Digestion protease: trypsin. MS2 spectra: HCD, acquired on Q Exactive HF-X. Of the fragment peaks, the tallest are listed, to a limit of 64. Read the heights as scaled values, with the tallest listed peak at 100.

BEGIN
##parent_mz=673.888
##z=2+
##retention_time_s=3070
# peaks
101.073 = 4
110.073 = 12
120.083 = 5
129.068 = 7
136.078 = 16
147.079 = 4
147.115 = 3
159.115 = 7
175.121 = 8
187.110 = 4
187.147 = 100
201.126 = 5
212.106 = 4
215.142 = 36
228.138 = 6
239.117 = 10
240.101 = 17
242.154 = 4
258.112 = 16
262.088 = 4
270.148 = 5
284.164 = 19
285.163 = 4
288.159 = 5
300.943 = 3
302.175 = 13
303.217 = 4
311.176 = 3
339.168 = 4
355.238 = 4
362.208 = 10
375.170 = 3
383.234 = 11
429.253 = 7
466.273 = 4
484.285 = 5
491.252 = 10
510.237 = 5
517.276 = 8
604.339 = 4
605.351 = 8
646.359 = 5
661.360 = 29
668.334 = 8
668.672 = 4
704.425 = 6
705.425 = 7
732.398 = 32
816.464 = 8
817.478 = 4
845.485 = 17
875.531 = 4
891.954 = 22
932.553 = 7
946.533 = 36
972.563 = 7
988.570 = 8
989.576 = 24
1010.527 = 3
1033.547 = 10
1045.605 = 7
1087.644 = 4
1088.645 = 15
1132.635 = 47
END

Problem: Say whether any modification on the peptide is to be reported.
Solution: No modifications to list.

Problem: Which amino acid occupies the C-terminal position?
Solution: Lysine, K.

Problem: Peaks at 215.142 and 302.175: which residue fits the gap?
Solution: gap=87.033; residue=serine (S); residue mass=87.032

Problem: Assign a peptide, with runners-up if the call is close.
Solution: TISVTLAGIEGSAK [99%]

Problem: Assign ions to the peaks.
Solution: internal AG-CO = 101.073, internal AG = 129.068, y1 = 147.115, internal SV-CO = 159.115, internal SV = 187.110, a2 = 187.147, y2-NH3 = 201.126, b2 = 215.142, internal LAG = 242.154, b3-H2O = 284.164, y3-NH3 = 288.159, b3 = 302.175, internal LAGI = 355.238, y4 = 362.208, b4-H2O = 383.234, b5-H2O = 484.285, y5 = 491.252, y6 = 604.339, y7 = 661.360, y8 = 732.398, y9 = 845.485, y10 = 946.533, y11 = 1045.605, y12 = 1132.635
Further peaks fit a co-eluting peptide: EQVGGGLVTVMVR, charge 2, m/z 672.88; its peaks: y1 = 175.121, b2 = 258.112, y5 = 605.351, y6 = 704.425, y10 = 988.570, y11 = 1087.644